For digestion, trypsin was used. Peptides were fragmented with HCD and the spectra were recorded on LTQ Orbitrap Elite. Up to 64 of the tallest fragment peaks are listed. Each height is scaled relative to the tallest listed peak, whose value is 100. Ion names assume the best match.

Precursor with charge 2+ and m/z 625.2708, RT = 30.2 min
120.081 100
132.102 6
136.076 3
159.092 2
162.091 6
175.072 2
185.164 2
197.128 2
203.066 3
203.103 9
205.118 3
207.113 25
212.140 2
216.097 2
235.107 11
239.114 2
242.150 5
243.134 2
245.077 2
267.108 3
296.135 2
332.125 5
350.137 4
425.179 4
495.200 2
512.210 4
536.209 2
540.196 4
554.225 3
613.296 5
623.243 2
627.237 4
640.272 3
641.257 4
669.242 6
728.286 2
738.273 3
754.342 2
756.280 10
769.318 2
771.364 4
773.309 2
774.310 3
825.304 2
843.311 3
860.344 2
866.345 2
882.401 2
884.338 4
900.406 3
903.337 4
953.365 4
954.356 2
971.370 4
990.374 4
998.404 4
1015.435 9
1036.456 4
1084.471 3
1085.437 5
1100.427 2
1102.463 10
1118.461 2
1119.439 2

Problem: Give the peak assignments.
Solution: y1 +I at 132.102, y5 at 613.296, y7 +GT at 771.364, y8 +E at 900.406, y9 +D at 1015.435, y10 +S at 1102.463, b2 +FS at 235.107, b3 +D at 350.137, b5 +EG at 536.209, b7 +TH at 774.310, b8 +E at 903.337, b9 +S at 990.374, y2-H2O at 242.150, y2-NH3 at 243.134, y7-NH3 at 754.342, y8-H2O at 882.401, y9-NH3 at 998.404, y10-H2O at 1084.471, y10-NH3 at 1085.437, b3-H2O at 332.125, b10-H2O at 1100.427, a2 at 207.113, internal SD-CO at 175.072, internal SD at 203.066, internal SQ at 216.097, internal TH at 239.114, internal DE at 245.077, internal HE at 267.108, internal GTH at 296.135, internal EGTH at 425.179, imm(F) at 120.081

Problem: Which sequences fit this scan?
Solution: FSDEGTHESQI
Match confidence: secure